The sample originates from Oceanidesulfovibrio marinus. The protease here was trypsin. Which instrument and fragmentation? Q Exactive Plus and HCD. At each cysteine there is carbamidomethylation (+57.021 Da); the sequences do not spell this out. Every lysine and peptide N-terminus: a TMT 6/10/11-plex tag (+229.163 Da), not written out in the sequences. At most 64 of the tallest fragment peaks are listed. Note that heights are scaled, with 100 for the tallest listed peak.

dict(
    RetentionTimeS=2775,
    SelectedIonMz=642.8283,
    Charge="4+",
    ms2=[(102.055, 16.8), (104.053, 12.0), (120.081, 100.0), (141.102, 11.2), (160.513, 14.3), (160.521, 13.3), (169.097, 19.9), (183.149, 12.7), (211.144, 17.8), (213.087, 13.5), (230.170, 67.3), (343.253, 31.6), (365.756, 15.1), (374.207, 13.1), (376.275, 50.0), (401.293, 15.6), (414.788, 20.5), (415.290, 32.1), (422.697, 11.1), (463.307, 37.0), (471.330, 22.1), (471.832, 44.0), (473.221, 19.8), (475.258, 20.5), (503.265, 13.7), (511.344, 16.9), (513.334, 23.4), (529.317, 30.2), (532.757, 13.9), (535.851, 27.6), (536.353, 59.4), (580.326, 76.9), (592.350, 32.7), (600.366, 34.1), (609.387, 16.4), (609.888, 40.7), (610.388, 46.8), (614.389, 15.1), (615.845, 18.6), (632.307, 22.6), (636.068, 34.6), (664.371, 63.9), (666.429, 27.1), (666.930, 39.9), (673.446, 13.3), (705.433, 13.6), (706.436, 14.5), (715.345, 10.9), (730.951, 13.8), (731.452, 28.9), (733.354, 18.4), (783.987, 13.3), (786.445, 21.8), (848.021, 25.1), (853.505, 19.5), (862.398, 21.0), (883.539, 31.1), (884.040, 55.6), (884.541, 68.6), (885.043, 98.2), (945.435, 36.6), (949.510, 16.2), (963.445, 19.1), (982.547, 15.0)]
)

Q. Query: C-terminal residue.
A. It is lysine (K).

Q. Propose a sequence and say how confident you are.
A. ASDETETFMPAPIYWSHK
Estimated confidence: secure, 99%
Other possibilities: none in contention

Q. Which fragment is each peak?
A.
y1: 376.275
y2: 513.334
y3: 600.366
y4: 786.445
y5: 949.510
y5(2+): 475.258
y7(2+): 580.326
y8(2+): 615.845
y9(2+): 664.371
b3: 503.265
b4: 632.307
b5: 733.354
b6: 862.398
b7: 963.445
b5-H2O: 715.345
b7-H2O: 945.435
int. PIY: 374.207
immonium E: 102.055
immonium M: 104.053
immonium F: 120.081
tag ion: 230.170

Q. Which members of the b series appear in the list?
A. b3, b4, b5, b6 and b7.

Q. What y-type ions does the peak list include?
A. y1, y2, y3, y4, y5, y7, y8 and y9.